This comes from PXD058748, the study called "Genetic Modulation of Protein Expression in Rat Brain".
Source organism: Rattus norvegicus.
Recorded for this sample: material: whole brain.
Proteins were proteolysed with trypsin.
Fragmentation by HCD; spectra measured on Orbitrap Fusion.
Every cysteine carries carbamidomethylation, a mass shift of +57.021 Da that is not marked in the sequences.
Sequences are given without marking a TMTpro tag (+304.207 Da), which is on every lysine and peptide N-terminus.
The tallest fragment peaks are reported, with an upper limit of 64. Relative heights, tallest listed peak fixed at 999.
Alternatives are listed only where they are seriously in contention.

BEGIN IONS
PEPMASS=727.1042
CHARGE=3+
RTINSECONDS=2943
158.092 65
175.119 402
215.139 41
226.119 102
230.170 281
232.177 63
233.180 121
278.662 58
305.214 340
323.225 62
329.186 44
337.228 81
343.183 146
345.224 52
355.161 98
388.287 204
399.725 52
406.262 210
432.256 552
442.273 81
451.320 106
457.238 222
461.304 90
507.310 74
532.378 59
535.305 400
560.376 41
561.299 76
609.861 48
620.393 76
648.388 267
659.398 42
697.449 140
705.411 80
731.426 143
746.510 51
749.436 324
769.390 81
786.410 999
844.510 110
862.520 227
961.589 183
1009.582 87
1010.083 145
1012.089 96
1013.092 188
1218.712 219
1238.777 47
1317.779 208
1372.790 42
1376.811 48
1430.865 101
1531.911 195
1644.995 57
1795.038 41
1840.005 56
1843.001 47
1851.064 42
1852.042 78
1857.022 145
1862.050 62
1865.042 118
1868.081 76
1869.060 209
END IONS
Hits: {"TEITIVKPQESGLR": "very strong"}
Elemental formula: C84[13C]14H169N21[15N]4O29
Calculated monoisotopic mass: 2178.2869 Da
Precursor error: +1.8 ppm
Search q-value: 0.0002
Precursor neutral mass: 2178.291 Da
Order taken from the database: P8-Q9, G12-L13
Fragment assignments: 158.092 -> y1-NH3, 175.119 -> y1, 215.139 -> internal-IT, 226.119 -> internal-PQ, 305.214 -> cleaved tag, 345.224 -> y3, 355.161 -> internal-PQE, 406.262 -> b1, 432.256 -> y4, 507.310 -> a2, 532.378 -> internal-VK, 535.305 -> b2, 561.299 -> y5, 609.861 -> y8++, 620.393 -> a3, 648.388 -> b3, 659.398 -> y9++, 697.449 -> b7++, 731.426 -> b4-H2O, 746.510 -> internal-TIVK, 749.436 -> b4, 769.390 -> y7-NH3, 786.410 -> y7, 844.510 -> b5-H2O, 862.520 -> b5, 961.589 -> b6, 1218.712 -> y8, 1317.779 -> y9, 1430.865 -> y10, 1531.911 -> y11, 1644.995 -> y12